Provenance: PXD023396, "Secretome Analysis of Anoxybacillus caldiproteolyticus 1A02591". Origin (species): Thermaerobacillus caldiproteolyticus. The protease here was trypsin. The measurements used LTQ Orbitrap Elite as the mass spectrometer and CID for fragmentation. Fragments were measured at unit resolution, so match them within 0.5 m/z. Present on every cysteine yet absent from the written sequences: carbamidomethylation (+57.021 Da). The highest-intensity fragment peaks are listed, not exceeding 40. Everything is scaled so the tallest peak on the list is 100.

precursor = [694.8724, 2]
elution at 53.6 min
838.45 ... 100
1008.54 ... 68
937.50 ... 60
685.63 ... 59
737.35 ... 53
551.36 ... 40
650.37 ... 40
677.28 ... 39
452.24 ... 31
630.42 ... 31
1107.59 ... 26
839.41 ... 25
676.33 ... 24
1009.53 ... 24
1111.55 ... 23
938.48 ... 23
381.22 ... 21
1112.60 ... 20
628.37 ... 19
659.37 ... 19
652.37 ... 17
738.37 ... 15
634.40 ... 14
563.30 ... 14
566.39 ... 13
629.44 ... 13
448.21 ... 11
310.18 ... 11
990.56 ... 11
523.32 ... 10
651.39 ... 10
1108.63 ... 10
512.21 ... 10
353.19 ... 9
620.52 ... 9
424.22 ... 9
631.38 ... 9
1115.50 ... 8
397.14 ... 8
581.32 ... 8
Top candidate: APIVAVTSSDSVSR
Match confidence: high, 99%
Runners-up: n/a
Modified residues: none | Precursor error: -0.3 ppm | From protein: Pyruvate kinase (HNR31_000541, A0A7W0BZ60) | Taxon: Thermaerobacillus caldiproteolyticus | Precursor neutral mass: 1387.730 Da | Residues the ladder does not order: P2-I3, S11-R14
Peaks accounted for: 448.21 -> y4, 563.30 -> y5, 650.37 -> y6, 737.35 -> y7, 838.45 -> y8, 937.50 -> y9, 1008.54 -> y10, 1107.59 -> y11, 659.37 -> y13(2+), 381.22 -> b4, 452.24 -> b5, 551.36 -> b6, 652.37 -> b7, 990.56 -> y10-H2O, 634.40 -> b7-H2O, 353.19 -> a4, 424.22 -> a5, 523.32 -> a6, 685.63 -> precursor-H2O(2+), 651.39 -> y6 M+1, 738.37 -> y7 M+1, 839.41 -> y8 M+1, 938.48 -> y9 M+1, 1009.53 -> y10 M+1, 1108.63 -> y11 M+1